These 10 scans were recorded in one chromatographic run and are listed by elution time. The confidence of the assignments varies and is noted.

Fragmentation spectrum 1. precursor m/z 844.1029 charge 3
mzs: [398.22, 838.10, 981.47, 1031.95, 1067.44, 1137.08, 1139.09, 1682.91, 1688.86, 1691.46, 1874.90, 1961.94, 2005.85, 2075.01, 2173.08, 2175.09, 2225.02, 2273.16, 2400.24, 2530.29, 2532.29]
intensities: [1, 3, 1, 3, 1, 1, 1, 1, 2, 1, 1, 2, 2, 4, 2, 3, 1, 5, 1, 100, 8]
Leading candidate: EKVVLSESVQVEKGDTEQEIQR
How sure: tentative
Explained peaks: 1874.90 = y16 | 1961.94 = y17 | 981.47 = y17 2+ | 2075.01 = y18 | 2273.16 = y20 | 1137.08 = y20 2+ | 838.10 = parent-H2O 3+ | 2530.29 = parent

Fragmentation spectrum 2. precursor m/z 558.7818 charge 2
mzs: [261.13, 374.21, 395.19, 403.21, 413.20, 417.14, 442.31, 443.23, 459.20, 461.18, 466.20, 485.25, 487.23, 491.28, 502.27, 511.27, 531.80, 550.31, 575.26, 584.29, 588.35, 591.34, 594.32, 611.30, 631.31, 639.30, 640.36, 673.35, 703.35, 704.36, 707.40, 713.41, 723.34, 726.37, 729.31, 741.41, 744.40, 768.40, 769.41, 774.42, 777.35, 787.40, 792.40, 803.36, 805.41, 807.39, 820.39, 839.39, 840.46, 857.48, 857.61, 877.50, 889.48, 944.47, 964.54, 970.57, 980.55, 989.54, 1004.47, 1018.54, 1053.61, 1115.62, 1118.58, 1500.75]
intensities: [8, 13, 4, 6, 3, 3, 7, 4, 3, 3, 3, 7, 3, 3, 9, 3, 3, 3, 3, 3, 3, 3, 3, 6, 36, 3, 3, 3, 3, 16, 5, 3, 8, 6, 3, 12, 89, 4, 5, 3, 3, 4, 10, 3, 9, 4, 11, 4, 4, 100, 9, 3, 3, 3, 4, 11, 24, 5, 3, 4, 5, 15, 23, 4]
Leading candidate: (-17.03)-QSLTM(+15.99)DPVVK
How sure: fairly confident
Modified residues: cyclisation to pyroglutamate on the N-terminus and oxidation on M5
Precursor mass error: -3.8 ppm
Taxon: Homo sapiens
Explained peaks: 442.31 = y4 | 704.36 = y6 | 805.41 = y7 | 403.21 = y7 2+ | 413.20 = b4 | 640.36 = y6-CH4SO | 741.41 = y7-CH4SO | 787.40 = y7-H2O | 395.19 = b4-H2O | 807.39 = b8-CH4SO
Apparently also in the isolation window: M(+15.99)ILLEVNNR/2 at m/z 559.30, with 261.13 = b2 | 374.21 = b3 | 502.27 = y4 | 631.31 = y5 | 744.40 = y6 | 857.48 = y7

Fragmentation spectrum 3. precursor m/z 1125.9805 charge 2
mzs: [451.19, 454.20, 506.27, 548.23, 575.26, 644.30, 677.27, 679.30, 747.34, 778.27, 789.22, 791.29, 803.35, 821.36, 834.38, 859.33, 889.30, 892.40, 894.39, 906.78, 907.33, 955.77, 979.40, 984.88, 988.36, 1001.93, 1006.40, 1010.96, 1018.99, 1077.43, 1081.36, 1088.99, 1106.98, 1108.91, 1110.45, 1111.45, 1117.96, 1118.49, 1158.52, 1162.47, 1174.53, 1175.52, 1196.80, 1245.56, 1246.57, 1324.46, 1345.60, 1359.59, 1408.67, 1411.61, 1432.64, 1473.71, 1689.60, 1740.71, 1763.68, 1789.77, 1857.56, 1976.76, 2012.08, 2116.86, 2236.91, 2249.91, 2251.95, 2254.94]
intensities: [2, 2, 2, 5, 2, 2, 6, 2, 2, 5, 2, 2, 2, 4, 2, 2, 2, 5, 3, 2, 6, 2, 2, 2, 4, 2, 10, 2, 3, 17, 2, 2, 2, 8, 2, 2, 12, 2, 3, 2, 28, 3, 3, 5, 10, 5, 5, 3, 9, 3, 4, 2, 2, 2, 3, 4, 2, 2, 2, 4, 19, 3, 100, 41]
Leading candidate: DDAVFDDEVAPNAASDNASAEK
How sure: fairly confident
Modified residues: none
Precursor mass error: -4.3 ppm
Taxon: Homo sapiens
Explained peaks: 821.36 = y8 | 892.40 = y9 | 1174.53 = y12 | 1245.56 = y13 | 1010.96 = y20 2+ | 548.23 = b5 | 907.33 = b8 | 1006.40 = b9 | 1077.43 = b10 | 1359.59 = b13 | 803.35 = y8-H2O

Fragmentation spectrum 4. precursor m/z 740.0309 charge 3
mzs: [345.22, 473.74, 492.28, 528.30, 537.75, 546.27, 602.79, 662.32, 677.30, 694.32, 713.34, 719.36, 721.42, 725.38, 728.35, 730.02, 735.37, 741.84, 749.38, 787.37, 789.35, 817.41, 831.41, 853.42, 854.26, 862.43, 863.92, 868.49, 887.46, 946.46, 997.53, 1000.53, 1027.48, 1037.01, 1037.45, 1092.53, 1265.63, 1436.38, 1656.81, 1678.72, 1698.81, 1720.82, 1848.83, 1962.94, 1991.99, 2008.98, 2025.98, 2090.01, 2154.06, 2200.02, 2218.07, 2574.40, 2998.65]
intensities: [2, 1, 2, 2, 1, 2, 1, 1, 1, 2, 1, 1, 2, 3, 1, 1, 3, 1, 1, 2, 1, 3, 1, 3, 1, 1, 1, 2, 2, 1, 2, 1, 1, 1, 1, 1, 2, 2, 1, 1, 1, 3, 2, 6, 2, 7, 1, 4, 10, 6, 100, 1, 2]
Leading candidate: KQIQFADDM(+15.99)QEFTKFPTK
How sure: fairly confident
Modified residues: oxidation on M9
Precursor mass error: -3.0 ppm
Taxon: Homo sapiens
Explained peaks: 492.28 = y4 | 721.42 = y6 | 868.49 = y7 | 997.53 = y8 | 694.32 = y11 2+ | 787.37 = y13 2+ | 1720.82 = y14 | 1848.83 = y15 | 2090.01 = y17 | 946.46 = b8 | 473.74 = b8 2+ | 863.92 = b14 2+ | 2025.98 = y17-CH4SO | 1027.48 = b17-H2O 2+ | 2218.07 = parent

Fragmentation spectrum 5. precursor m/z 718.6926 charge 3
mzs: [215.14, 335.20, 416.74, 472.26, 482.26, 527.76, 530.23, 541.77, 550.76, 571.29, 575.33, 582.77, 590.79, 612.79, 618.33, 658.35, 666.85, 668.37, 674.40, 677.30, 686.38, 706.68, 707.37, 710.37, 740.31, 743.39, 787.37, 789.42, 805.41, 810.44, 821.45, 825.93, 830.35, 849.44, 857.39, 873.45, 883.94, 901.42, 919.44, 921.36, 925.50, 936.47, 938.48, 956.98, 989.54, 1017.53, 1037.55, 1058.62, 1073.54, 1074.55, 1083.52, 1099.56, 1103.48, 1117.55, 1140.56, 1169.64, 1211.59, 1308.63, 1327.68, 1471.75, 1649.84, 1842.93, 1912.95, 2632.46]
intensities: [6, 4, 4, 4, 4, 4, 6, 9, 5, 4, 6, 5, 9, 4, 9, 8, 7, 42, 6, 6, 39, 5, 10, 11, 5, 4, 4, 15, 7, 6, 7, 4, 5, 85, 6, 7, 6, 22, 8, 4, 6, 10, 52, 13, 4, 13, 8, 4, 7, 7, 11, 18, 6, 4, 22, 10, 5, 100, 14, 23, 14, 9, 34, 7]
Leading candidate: EIFDSRGNPTVEVDLFTSK
How sure: fairly confident
Modified residues: none
Precursor mass error: -3.8 ppm
Taxon: Homo sapiens
Explained peaks: 482.26 = y4 | 710.37 = y6 | 938.48 = y8 | 1037.55 = y9 | 618.33 = y11 2+ | 1649.84 = y15 | 919.44 = b8 | 1117.55 = b10 | 787.37 = b7-H2O | 901.42 = b8-H2O | 550.76 = b10-NH3 2+ | 215.14 = a2

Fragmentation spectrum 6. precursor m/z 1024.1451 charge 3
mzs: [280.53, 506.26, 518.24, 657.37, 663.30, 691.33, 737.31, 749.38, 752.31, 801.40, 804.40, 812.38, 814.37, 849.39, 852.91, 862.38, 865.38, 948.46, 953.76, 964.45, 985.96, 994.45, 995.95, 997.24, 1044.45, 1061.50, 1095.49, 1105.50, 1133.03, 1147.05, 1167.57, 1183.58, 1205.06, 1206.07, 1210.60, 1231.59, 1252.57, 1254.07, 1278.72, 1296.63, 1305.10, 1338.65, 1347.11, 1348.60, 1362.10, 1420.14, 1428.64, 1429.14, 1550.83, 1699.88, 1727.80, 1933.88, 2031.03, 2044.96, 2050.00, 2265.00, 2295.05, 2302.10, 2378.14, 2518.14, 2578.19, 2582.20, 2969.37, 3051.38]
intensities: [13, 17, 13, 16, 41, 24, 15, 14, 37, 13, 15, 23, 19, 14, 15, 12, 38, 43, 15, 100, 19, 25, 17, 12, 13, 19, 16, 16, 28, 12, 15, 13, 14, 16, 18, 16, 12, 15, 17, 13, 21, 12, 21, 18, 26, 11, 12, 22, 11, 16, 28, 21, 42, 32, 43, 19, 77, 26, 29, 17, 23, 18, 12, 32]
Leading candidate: TLYDAELSQMQSHISDTSVVLSM(+15.99)DNNR
How sure: fairly confident
Modified residues: oxidation on M23
Precursor mass error: +3.8 ppm
Taxon: Homo sapiens
Explained peaks: 518.24 = y4 | 752.31 = y6 | 865.38 = y7 | 964.45 = y8 | 2265.00 = y20 | 1133.03 = y20 2+ | 2378.14 = y21 | 1254.07 = y22 2+ | 2578.19 = y23 | 1347.11 = y24 2+ | 1428.64 = y25 2+ | 2969.37 = y26 | 852.91 = b15 2+ | 1348.60 = y12-H2O | 1420.14 = y25-NH3 2+ | 995.95 = b18-NH3 2+ | 2302.10 = b21-NH3 | 1429.14 = y25 2+ 13C

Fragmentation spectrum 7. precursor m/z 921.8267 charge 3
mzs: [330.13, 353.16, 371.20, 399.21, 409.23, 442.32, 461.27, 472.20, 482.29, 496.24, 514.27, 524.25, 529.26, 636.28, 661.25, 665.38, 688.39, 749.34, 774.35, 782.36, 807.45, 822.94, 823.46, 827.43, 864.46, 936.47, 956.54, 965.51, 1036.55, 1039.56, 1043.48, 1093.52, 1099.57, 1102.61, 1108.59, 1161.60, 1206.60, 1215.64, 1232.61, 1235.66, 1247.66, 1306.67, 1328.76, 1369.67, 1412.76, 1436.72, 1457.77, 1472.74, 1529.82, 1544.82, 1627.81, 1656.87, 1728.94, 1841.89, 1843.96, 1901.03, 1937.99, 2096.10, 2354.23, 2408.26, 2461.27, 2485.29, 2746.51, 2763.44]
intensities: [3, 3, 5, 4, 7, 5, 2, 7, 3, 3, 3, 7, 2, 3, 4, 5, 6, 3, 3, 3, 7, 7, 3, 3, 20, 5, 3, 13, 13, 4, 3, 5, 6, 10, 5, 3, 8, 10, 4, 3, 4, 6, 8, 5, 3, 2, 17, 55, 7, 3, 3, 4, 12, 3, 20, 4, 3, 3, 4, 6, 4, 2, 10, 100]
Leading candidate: KLISPESTVM(+15.99)LLEAQAATGGIIDPHR
How sure: fairly confident
Modified residues: oxidation on M10
Precursor mass error: -2.0 ppm
Taxon: Homo sapiens
Explained peaks: 409.23 = y3 | 807.45 = y7 | 864.46 = y8 | 965.51 = y9 | 1036.55 = y10 | 1235.66 = y12 | 1306.67 = y13 | 2096.10 = y20 | 1161.60 = y22 2+ | 1328.76 = b12 | 1457.77 = b13 | 1656.87 = b15 | 822.94 = y16-NH3 2+

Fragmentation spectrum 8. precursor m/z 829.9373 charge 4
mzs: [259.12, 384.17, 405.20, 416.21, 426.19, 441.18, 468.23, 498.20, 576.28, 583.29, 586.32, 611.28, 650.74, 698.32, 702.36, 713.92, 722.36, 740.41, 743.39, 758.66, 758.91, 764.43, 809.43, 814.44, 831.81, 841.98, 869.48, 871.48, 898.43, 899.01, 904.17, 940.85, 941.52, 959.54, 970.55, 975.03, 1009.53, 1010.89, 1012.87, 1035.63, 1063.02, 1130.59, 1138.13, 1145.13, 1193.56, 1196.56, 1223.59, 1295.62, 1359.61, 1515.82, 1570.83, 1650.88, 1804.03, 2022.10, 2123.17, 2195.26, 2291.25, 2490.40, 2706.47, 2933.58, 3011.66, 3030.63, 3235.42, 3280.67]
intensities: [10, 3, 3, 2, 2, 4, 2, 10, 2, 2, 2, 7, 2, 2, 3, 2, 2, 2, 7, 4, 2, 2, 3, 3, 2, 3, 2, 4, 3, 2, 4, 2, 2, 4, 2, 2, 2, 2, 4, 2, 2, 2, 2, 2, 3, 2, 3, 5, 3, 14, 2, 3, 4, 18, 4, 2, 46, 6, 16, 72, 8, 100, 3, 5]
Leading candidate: (+42.01)-MIPGGLSEAKPATPEIQEIVDKVKPQLEEK
How sure: fairly confident
Modified residues: acetylation on the N-terminus
Precursor mass error: -13.1 ppm
Taxon: Homo sapiens
Explained peaks: 405.20 = y3 | 743.39 = y6 | 871.48 = y7 | 970.55 = y8 | 841.98 = y14 2+ | 2022.10 = y17 | 2123.17 = y18 | 2291.25 = y20 | 764.43 = y20 3+ | 2490.40 = y22 | 2706.47 = y24 | 959.54 = y26 3+ | 2933.58 = y27 | 3030.63 = y28 | 1515.82 = y28 2+ | 1010.89 = y28 3+ | 898.43 = b9 | 809.43 = b16-NH3 2+ | 416.21 = int(SEAK)

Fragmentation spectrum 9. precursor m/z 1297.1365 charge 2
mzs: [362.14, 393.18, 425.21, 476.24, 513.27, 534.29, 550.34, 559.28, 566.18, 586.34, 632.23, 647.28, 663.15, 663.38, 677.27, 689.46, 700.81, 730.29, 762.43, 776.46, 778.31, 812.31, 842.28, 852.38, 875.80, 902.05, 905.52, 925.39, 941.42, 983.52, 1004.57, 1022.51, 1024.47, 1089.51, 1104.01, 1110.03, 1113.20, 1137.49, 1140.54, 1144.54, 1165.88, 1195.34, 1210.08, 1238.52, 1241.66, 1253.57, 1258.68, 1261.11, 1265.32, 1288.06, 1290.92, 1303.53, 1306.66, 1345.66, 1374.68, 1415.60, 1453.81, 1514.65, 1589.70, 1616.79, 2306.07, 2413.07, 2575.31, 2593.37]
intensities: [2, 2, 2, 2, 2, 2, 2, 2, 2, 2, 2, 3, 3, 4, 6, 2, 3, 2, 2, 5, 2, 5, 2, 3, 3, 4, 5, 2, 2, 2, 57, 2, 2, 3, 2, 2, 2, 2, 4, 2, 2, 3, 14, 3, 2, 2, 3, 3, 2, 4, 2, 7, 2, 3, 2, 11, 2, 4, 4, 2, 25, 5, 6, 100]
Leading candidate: LGPAPLNLEVPTYEFTSDDM(+15.99)VIVG
How sure: fairly confident
Modified residues: oxidation on M20
Precursor mass error: -3.3 ppm
Taxon: Homo sapiens
Explained peaks: 534.29 = y5 | 1589.70 = y14 | 663.38 = b7 | 776.46 = b8 | 905.52 = b9 | 1004.57 = b10 | 2306.07 = b21 | 362.14 = int(DM(+15.99)V)

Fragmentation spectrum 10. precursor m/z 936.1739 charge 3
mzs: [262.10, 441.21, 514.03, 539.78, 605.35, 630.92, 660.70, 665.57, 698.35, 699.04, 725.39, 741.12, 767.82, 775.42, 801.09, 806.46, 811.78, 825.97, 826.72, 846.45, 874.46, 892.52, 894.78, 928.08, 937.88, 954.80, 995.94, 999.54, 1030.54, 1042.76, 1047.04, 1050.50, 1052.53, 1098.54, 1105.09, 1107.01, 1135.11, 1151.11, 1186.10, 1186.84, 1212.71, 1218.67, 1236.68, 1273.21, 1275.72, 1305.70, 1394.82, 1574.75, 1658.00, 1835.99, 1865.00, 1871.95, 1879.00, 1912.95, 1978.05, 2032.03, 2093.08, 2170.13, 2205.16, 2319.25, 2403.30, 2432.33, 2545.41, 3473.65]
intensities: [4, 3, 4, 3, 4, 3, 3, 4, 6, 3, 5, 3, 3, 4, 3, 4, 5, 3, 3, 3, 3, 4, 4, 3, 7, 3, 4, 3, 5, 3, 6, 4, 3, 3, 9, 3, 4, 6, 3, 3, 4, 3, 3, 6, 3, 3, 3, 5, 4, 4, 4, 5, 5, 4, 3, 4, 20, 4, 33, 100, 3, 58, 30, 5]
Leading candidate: KIVTYPGELLLQGVHDDVDIILLQD
How sure: fairly confident
Modified residues: none
Precursor mass error: -5.9 ppm
Taxon: Homo sapiens
Explained peaks: 262.10 = y2 | 605.35 = b5 | 1879.00 = b17 | 1978.05 = b18 | 2093.08 = b19 | 1047.04 = b19 2+ | 2319.25 = b21 | 2432.33 = b22 | 2545.41 = b23 | 1273.21 = b23 2+ | 1394.82 = b13-H2O | 1151.11 = b21-H2O 2+

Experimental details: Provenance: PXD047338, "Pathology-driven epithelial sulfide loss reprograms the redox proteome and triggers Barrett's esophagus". Species of origin: Homo sapiens. Sample details: material: esophageal biopsy. Peptides were generated by digestion with trypsin. Mass spectrometer: timsTOF Pro 2.